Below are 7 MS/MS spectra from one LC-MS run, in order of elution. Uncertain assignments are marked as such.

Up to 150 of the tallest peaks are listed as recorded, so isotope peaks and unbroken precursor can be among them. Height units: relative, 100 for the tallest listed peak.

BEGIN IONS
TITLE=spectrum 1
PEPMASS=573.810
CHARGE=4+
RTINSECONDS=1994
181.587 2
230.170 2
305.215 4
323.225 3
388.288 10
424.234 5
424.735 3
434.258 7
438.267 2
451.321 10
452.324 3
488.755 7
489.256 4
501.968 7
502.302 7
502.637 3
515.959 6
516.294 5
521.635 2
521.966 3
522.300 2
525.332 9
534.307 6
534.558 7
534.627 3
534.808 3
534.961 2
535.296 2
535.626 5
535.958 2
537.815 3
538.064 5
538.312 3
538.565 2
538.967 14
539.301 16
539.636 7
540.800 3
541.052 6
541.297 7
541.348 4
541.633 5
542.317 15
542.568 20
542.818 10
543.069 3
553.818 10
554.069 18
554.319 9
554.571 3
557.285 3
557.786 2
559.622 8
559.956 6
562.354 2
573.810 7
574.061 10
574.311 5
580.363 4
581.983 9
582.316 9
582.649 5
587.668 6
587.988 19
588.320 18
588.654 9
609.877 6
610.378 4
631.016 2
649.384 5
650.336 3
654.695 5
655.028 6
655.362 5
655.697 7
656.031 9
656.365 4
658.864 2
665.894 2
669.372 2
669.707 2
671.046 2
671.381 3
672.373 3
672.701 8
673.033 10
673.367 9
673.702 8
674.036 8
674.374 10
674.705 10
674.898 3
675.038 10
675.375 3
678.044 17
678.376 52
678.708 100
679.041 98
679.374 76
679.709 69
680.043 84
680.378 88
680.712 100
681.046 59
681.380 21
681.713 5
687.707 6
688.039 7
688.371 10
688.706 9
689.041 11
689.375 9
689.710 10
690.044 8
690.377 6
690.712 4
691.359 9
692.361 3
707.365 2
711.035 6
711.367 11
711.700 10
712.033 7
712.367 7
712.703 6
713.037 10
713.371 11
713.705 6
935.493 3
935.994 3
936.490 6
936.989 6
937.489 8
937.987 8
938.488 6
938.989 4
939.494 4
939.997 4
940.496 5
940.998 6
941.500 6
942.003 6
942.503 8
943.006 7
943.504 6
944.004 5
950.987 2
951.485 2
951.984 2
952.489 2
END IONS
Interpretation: [+304.2071]-EQEREHK[+304.2071]S[+79.9663]EK[+304.2071] (90%)
Elemental formula: C76[13C]21H162N21[15N]6O33P
Marked peaks: 451.321 [y1+] | 580.363 [y2+] | 658.864 [y5++] | 534.627 [y7+++] | 434.258 [b1+] | 691.359 [b3+] | 424.234 [b4++] | 488.755 [b5++] | 557.285 [b6++] | 515.959 [b7+++] | 562.354 [y2-H2O+] | 649.384 [y3-H3PO4+] | 541.348 [y4-H3PO4++] | 609.877 [y5-H3PO4++] | 573.810 [p++++] | 305.215 [tag ion] | 424.735 [b4++ isotope] | 452.324 [y1+ isotope] | 489.256 [b5++ isotope] | 516.294 [b7+++ isotope] | 534.961 [y7+++ isotope] | 535.296 [y7+++ 2nd isotope] | 557.786 [b6++ isotope] | 574.061 [p++++ isotope] | 574.311 [p++++ 2nd isotope] | 610.378 [y5-H3PO4++ isotope] | 692.361 [b3+ isotope]

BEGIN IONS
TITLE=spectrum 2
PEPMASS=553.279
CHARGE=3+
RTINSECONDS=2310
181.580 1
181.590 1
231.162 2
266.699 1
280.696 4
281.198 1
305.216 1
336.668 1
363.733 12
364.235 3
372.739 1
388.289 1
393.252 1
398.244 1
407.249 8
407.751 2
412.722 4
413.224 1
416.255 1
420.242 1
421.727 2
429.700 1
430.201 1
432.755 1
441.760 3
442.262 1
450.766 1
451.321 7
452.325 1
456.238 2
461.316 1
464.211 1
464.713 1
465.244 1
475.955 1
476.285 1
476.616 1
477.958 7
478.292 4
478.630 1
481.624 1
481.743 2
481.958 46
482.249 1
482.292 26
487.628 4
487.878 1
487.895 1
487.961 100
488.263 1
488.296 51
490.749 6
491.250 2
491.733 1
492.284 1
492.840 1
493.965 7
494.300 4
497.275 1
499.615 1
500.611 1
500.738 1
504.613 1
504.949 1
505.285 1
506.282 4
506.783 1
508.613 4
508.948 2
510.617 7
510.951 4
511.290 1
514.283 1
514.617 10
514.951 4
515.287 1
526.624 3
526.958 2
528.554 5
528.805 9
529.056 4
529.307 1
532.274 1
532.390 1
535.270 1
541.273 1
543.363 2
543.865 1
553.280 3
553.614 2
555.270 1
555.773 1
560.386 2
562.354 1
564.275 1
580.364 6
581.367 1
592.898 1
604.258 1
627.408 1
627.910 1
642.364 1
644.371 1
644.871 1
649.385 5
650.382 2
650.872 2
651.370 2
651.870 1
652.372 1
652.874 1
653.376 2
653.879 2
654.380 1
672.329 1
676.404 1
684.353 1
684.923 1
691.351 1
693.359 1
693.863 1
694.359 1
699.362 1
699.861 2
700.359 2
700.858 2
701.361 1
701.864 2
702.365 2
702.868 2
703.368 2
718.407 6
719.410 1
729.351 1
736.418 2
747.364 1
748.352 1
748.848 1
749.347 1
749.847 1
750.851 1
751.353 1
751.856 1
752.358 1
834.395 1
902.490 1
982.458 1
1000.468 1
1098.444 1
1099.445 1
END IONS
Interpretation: [+304.2071]-RVPS[+79.9663]SS[+79.9663]EK[+304.2071] (98%)
Elemental formula: C52[13C]14H116N14[15N]4O26P2
Marked peaks: 451.321 [y1+] | 580.364 [y2+] | 747.364 [y3+] | 834.395 [y4+] | 1098.444 [y6+] | 461.316 [b1+] | 231.162 [b1++] | 560.386 [b2+] | 280.696 [b2++] | 412.722 [b4++] | 456.238 [b5++] | 604.258 [b7++] | 562.354 [y2-H2O+] | 649.385 [y3-H3PO4+] | 729.351 [y3-H2O+] | 736.418 [y4-H3PO4+] | 1000.468 [y6-H3PO4+] | 500.738 [y6-H3PO4++] | 543.363 [b2-NH3+] | 363.733 [b4-H3PO4++] | 407.249 [b5-H3PO4++] | 490.749 [b6-H3PO4++] | 555.270 [b7-H3PO4++] | 532.390 [a2+] | 553.280 [p+++] | 305.216 [tag ion] | 281.198 [b2++ isotope] | 364.235 [b4-H3PO4++ isotope] | 407.751 [b5-H3PO4++ isotope] | 413.224 [b4++ isotope] | 452.325 [y1+ isotope] | 491.250 [b6-H3PO4++ isotope] | 553.614 [p+++ isotope] | 555.773 [b7-H3PO4++ isotope] | 581.367 [y2+ isotope] | 1099.445 [y6+ isotope]

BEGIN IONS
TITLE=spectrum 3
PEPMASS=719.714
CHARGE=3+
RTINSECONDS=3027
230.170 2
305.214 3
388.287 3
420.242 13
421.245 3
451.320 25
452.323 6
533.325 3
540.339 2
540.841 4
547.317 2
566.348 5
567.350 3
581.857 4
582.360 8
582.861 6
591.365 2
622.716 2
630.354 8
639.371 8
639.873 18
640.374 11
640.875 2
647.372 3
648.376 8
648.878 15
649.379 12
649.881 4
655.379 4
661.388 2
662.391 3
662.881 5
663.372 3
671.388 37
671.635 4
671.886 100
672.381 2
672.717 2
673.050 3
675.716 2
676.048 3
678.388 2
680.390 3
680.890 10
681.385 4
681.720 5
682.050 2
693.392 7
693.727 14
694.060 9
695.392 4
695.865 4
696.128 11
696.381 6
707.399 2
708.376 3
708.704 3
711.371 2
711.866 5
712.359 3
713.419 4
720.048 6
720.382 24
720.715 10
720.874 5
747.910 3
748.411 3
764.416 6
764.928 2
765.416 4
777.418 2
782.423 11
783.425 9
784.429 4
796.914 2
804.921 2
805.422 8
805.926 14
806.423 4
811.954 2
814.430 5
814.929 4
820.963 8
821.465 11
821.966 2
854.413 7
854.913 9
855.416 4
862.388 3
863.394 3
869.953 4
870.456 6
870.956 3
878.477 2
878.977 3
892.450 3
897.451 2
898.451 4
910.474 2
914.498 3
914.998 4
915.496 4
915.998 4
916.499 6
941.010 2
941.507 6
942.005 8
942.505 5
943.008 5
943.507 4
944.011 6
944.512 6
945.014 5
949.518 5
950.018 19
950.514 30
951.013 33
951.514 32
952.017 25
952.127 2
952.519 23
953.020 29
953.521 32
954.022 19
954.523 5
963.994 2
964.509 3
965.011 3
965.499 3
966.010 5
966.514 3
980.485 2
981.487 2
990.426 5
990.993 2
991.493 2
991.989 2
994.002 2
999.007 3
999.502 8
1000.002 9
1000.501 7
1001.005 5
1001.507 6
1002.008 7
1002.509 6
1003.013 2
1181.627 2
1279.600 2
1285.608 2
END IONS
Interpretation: [+304.2071]-DINK[+304.2071]T[+79.9663]DSEDK[+304.2071] (90%)
Elemental formula: C70[13C]21H153N16[15N]6O34P
Marked peaks: 451.320 [y1+] | 566.348 [y2+] | 695.392 [y3+] | 782.423 [y4+] | 897.451 [y5+] | 420.242 [b1+] | 533.325 [b2+] | 647.372 [b3+] | 540.339 [b4++] | 764.416 [y4-H2O+] | 980.485 [y6-H3PO4+] | 581.857 [b5-H3PO4++] | 639.371 [b6-H3PO4++] | 804.921 [b9-H3PO4++] | 305.214 [tag ion] | 421.245 [b1+ isotope] | 452.323 [y1+ isotope] | 567.350 [y2+ isotope] | 765.416 [y4-H2O+ isotope] | 783.425 [y4+ isotope] | 784.429 [y4+ 2nd isotope] | 981.487 [y6-H3PO4+ isotope]

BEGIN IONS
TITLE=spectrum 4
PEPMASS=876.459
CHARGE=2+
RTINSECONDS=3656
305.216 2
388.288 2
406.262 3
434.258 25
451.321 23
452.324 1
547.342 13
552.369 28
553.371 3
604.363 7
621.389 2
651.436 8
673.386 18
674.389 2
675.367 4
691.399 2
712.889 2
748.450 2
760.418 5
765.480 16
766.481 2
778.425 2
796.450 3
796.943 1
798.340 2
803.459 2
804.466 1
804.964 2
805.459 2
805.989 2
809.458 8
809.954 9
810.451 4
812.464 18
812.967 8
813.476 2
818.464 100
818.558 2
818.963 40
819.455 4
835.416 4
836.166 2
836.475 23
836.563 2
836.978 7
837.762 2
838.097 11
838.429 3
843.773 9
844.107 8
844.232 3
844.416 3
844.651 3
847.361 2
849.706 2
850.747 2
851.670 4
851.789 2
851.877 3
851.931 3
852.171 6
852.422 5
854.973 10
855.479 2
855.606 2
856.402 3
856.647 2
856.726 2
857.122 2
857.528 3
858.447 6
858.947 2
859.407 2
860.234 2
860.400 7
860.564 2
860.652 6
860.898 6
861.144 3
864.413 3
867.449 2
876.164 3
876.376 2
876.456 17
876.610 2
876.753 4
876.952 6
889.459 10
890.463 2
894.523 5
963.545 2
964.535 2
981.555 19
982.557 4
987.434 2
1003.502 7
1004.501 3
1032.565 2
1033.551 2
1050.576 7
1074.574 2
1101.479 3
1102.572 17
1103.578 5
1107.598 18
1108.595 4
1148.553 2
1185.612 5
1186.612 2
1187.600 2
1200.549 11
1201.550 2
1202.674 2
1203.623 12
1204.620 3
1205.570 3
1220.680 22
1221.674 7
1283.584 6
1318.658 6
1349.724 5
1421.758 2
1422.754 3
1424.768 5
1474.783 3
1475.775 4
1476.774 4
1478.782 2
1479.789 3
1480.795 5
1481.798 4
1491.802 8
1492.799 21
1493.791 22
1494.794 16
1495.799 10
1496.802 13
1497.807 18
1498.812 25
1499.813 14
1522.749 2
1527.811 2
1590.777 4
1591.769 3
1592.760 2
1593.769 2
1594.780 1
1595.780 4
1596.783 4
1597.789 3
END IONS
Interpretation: [+304.2071]-ELGS[+79.9663]SENVTK[+304.2071] (65%); or [+304.2071]-ELGSS[+79.9663]ENVTK[+304.2071] (35%)
Marked peaks, taking the likeliest candidate: 451.321 [y1+] | 552.369 [y2+] | 651.436 [y3+] | 765.480 [y4+] | 894.523 [y5+] | 981.555 [y6+] | 1148.553 [y7+] | 1205.570 [y8+] | 1318.658 [y9+] | 434.258 [b1+] | 547.342 [b2+] | 604.363 [b3+] | 987.434 [b6+] | 1101.479 [b7+] | 1200.549 [b8+] | 748.450 [y4-NH3+] | 963.545 [y6-H2O+] | 964.535 [y6-NH3+] | 1050.576 [y7-H3PO4+] | 1107.598 [y8-H3PO4+] | 1220.680 [y9-H3PO4+] | 673.386 [b4-H3PO4+] | 760.418 [b5-H3PO4+] | 889.459 [b6-H3PO4+] | 1003.502 [b7-H3PO4+] | 1102.572 [b8-H3PO4+] | 1203.623 [b9-H3PO4+] | 1283.584 [b9-H2O+] | 406.262 [a1+] | 867.449 [p-H2O++] | 876.456 [p++] | 305.216 [tag ion] | 452.324 [y1+ isotope] | 553.371 [y2+ isotope] | 674.389 [b4-H3PO4+ isotope] | 766.481 [y4+ isotope] | 876.952 [p++ isotope] | 890.463 [b6-H3PO4+ isotope] | 982.557 [y6+ isotope] | 1004.501 [b7-H3PO4+ isotope] | 1103.578 [b8-H3PO4+ isotope] | 1108.595 [y8-H3PO4+ isotope] | 1201.550 [b8+ isotope] | 1204.620 [b9-H3PO4+ isotope] | 1221.674 [y9-H3PO4+ isotope]

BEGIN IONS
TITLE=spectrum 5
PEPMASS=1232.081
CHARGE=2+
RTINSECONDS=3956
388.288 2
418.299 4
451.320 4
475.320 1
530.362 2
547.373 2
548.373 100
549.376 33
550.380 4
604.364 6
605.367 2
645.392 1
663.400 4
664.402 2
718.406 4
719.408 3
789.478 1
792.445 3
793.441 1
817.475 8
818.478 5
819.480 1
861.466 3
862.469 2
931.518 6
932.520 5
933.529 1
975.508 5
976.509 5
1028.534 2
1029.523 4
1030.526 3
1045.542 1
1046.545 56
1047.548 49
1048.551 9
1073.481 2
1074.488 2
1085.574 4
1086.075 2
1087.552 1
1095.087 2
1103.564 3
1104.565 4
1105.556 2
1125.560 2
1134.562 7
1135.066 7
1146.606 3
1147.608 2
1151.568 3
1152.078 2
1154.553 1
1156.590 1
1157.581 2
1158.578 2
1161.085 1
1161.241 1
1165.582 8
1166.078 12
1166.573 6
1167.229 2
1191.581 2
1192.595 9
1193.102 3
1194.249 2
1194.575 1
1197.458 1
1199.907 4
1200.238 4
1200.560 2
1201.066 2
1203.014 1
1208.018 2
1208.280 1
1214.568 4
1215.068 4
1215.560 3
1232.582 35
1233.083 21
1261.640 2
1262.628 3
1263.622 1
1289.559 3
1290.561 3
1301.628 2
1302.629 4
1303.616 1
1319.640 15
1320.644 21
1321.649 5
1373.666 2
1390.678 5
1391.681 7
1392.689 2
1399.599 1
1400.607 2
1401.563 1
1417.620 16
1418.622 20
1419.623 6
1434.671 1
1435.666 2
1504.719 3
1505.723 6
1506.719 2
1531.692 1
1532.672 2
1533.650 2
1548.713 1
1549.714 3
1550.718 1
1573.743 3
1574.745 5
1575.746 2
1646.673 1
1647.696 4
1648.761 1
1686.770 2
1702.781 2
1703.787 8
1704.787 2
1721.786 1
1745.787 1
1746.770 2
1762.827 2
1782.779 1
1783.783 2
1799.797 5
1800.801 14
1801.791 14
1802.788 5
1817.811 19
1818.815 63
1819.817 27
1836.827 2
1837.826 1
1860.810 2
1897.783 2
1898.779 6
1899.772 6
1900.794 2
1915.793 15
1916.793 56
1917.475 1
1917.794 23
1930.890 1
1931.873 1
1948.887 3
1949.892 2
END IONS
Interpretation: [+304.2071]-LGENVNDGASENS[+79.9663]EDPK[+304.2071] (99%)
Elemental formula: C86[13C]14H162N23[15N]4O42P
Marked peaks: 451.320 [y1+] | 548.373 [y2+] | 663.400 [y3+] | 792.445 [y4+] | 1073.481 [y6+] | 1289.559 [y8+] | 1417.620 [y10+] | 418.299 [b1+] | 475.320 [b2+] | 604.364 [b3+] | 718.406 [b4+] | 817.475 [b5+] | 931.518 [b6+] | 1046.545 [b7+] | 1103.564 [b8+] | 1261.640 [b10+] | 1390.678 [b11+] | 1504.719 [b12+] | 1915.793 [b15+] | 530.362 [y2-H2O+] | 645.392 [y3-H2O+] | 861.466 [y5-H3PO4+] | 975.508 [y6-H3PO4+] | 1191.581 [y8-H3PO4+] | 1262.628 [y9-H3PO4+] | 1319.640 [y10-H3PO4+] | 1399.599 [y10-H2O+] | 1434.671 [y11-H3PO4+] | 1548.713 [y12-H3PO4+] | 1028.534 [b7-H2O+] | 1029.523 [b7-NH3+] | 1156.590 [b9-H2O+] | 1157.581 [b9-NH3+] | 1573.743 [b13-H3PO4+] | 1702.781 [b14-H3PO4+] | 1817.811 [b15-H3PO4+] | 1897.783 [b15-H2O+] | 1898.779 [b15-NH3+] | 789.478 [a5+] | 549.376 [y2+ isotope] | 550.380 [y2+ 2nd isotope] | 605.367 [b3+ isotope] | 664.402 [y3+ isotope] | 719.408 [b4+ isotope] | 793.441 [y4+ isotope] | 818.478 [b5+ isotope] | 819.480 [b5+ 2nd isotope] | 862.469 [y5-H3PO4+ isotope] | 932.520 [b6+ isotope] | 933.529 [b6+ 2nd isotope] | 976.509 [y6-H3PO4+ isotope] | 1030.526 [b7-NH3+ isotope] | 1047.548 [b7+ isotope] | 1048.551 [b7+ 2nd isotope] | 1074.488 [y6+ isotope] | 1104.565 [b8+ isotope] | 1158.578 [b9-NH3+ isotope] | 1263.622 [y9-H3PO4+ isotope] | 1290.561 [y8+ isotope] | 1320.644 [y10-H3PO4+ isotope] | 1321.649 [y10-H3PO4+ 2nd isotope] | 1391.681 [b11+ isotope] | 1392.689 [b11+ 2nd isotope] | 1400.607 [y10-H2O+ isotope] | 1418.622 [y10+ isotope] | 1419.623 [y10+ 2nd isotope] | 1435.666 [y11-H3PO4+ isotope] | 1899.772 [b15-NH3+ isotope]

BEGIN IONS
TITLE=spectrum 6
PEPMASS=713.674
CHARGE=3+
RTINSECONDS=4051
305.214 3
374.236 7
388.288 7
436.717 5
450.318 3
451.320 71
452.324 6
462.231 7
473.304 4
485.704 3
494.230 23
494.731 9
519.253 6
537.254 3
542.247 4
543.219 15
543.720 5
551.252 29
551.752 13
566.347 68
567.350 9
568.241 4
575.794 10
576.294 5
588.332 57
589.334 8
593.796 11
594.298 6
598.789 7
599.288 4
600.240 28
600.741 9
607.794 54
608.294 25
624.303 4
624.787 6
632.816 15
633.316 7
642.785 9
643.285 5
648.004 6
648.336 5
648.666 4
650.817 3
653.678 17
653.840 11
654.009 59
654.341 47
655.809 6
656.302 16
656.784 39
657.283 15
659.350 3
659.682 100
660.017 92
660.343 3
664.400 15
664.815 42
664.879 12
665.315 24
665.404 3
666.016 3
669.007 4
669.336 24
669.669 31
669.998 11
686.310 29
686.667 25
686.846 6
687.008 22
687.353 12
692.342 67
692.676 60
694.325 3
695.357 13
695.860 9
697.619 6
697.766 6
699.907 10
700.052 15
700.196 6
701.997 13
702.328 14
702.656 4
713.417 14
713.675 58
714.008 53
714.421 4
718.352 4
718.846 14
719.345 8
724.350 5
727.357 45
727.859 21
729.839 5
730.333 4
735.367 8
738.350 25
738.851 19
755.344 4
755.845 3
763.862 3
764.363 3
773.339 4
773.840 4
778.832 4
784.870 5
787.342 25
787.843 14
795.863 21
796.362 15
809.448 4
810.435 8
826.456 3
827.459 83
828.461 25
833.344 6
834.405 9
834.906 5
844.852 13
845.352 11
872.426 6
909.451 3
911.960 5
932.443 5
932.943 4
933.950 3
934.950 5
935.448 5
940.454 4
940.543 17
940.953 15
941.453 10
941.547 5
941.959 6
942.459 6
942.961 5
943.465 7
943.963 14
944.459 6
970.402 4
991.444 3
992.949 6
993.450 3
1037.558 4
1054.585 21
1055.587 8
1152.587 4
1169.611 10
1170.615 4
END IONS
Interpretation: [+304.2071]-S[+79.9663]VDM[+15.9949]HDNLNFDK[+304.2071] (99%)
Elemental formula: C76[13C]14H142N19[15N]4O32PS
Marked peaks: 451.320 [y1+] | 566.347 [y2+] | 827.459 [y4+] | 940.543 [y5+] | 1054.585 [y6+] | 1169.611 [y7+] | 653.840 [y8++] | 727.357 [y9++] | 784.870 [y10++] | 834.405 [y11++] | 686.310 [b3+] | 833.344 [b4+] | 970.402 [b5+] | 485.704 [b5++] | 543.219 [b6++] | 600.240 [b7++] | 656.784 [b8++] | 787.342 [b10++] | 844.852 [b11++] | 809.448 [y4-H2O+] | 810.435 [y4-NH3+] | 1037.558 [y6-NH3+] | 1152.587 [y7-NH3+] | 695.357 [y9-CH4SO++] | 718.352 [y9-H2O++] | 718.846 [y9-NH3++] | 473.304 [b2-H3PO4+] | 588.332 [b3-H3PO4+] | 735.367 [b4-H3PO4+] | 872.426 [b5-H3PO4+] | 436.717 [b5-H3PO4++] | 494.230 [b6-H3PO4++] | 551.252 [b7-H3PO4++] | 607.794 [b8-H3PO4++] | 664.815 [b9-H3PO4++] | 738.350 [b10-H3PO4++] | 778.832 [b10-NH3++] | 795.863 [b11-H3PO4++] | 692.342 [p-CH4SO+++] | 713.675 [p+++] | 305.214 [tag ion] | 452.324 [y1+ isotope] | 494.731 [b6-H3PO4++ isotope] | 543.720 [b6++ isotope] | 551.752 [b7-H3PO4++ isotope] | 567.350 [y2+ isotope] | 589.334 [b3-H3PO4+ isotope] | 600.741 [b7++ isotope] | 608.294 [b8-H3PO4++ isotope] | 657.283 [b8++ isotope] | 665.315 [b9-H3PO4++ isotope] | 692.676 [p-CH4SO+++ isotope] | 695.860 [y9-CH4SO++ isotope] | 714.008 [p+++ isotope] | 719.345 [y9-NH3++ isotope] | 727.859 [y9++ isotope] | 738.851 [b10-H3PO4++ isotope] | 787.843 [b10++ isotope] | 796.362 [b11-H3PO4++ isotope] | 828.461 [y4+ isotope] | 834.906 [y11++ isotope] | 845.352 [b11++ isotope] | 941.547 [y5+ isotope] | 1055.587 [y6+ isotope] | 1170.615 [y7+ isotope]

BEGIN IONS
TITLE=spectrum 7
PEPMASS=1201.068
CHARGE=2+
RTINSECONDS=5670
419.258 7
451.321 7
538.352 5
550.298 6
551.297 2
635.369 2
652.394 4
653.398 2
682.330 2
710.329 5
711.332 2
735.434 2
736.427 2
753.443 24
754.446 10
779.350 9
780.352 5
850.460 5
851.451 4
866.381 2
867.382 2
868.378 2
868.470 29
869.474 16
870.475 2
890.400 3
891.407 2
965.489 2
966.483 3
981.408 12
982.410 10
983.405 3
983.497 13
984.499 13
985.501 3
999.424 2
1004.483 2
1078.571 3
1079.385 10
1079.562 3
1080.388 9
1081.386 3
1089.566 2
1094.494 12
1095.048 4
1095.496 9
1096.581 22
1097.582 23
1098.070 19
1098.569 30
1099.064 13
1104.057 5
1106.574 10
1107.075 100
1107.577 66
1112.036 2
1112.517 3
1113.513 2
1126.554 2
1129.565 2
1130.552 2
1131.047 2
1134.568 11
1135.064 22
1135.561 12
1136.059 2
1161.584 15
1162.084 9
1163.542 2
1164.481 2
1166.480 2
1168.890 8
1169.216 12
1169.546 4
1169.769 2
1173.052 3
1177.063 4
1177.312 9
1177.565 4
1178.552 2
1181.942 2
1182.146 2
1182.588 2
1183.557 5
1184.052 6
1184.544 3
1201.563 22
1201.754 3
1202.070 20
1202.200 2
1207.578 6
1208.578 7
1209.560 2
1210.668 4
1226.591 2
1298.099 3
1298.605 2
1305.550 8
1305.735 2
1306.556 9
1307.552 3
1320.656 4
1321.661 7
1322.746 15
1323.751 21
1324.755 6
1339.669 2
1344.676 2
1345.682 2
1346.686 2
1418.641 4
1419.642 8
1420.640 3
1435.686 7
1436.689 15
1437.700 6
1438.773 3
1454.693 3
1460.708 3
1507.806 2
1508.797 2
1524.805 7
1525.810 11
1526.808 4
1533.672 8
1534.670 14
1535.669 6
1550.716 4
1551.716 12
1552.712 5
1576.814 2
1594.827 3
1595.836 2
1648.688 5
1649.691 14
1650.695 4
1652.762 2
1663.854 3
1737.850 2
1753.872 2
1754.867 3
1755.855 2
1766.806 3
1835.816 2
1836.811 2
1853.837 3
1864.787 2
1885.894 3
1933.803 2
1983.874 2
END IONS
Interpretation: [+304.2071]-NMC[+57.0215]S[+79.9663]SDIILDDTNSK[+304.2071] (95%)
Elemental formula: C83[13C]14H164N21[15N]4O38PS2
Marked peaks: 451.321 [y1+] | 538.352 [y2+] | 652.394 [y3+] | 753.443 [y4+] | 868.470 [y5+] | 983.497 [y6+] | 1096.581 [y7+] | 1322.746 [y9+] | 1524.805 [y11+] | 419.258 [b1+] | 550.298 [b2+] | 710.329 [b3+] | 1079.385 [b6+] | 1305.550 [b8+] | 1418.641 [b9+] | 1533.672 [b10+] | 1648.688 [b11+] | 635.369 [y3-NH3+] | 735.434 [y4-H2O+] | 850.460 [y5-H2O+] | 851.451 [y5-NH3+] | 965.489 [y6-H2O+] | 1078.571 [y7-H2O+] | 1079.562 [y7-NH3+] | 1753.872 [y13-H3PO4+] | 779.350 [b4-H3PO4+] | 866.381 [b5-H3PO4+] | 981.408 [b6-H3PO4+] | 1094.494 [b7-H3PO4+] | 1207.578 [b8-H3PO4+] | 1320.656 [b9-H3PO4+] | 1435.686 [b10-H3PO4+] | 1550.716 [b11-H3PO4+] | 1933.803 [b14-NH3+] | 682.330 [a3+] | 551.297 [b2+ isotope] | 653.398 [y3+ isotope] | 711.332 [b3+ isotope] | 754.446 [y4+ isotope] | 780.352 [b4-H3PO4+ isotope] | 867.382 [b5-H3PO4+ isotope] | 868.378 [b5-H3PO4+ 2nd isotope] | 869.474 [y5+ isotope] | 870.475 [y5+ 2nd isotope] | 982.410 [b6-H3PO4+ isotope] | 983.405 [b6-H3PO4+ 2nd isotope] | 984.499 [y6+ isotope] | 985.501 [y6+ 2nd isotope] | 1080.388 [b6+ isotope] | 1081.386 [b6+ 2nd isotope] | 1095.496 [b7-H3PO4+ isotope] | 1097.582 [y7+ isotope] | 1208.578 [b8-H3PO4+ isotope] | 1306.556 [b8+ isotope] | 1307.552 [b8+ 2nd isotope] | 1321.661 [b9-H3PO4+ isotope] | 1323.751 [y9+ isotope] | 1324.755 [y9+ 2nd isotope] | 1525.810 [y11+ isotope] | 1526.808 [y11+ 2nd isotope] | 1534.670 [b10+ isotope] | 1535.669 [b10+ 2nd isotope] | 1754.867 [y13-H3PO4+ isotope]

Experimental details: Source organism: Plasmodium falciparum 3D7. Experimental condition: strain: 3D7; material: schizonts; treatment: compound 2 for 2 h then washout for 15 min; extract: phosphopeptides (SMOAC TiO2 and Fe-NTA), high pH reversed-phase fraction; tmt mix: PKG-GFP control, pkg T695A and pkg T695E lines (rapamycin treated), 3 biological x 2 technical replicates; fraction: 4. Proteins were subjected to digestion with trypsin. Setup: Orbitrap Eclipse, CID.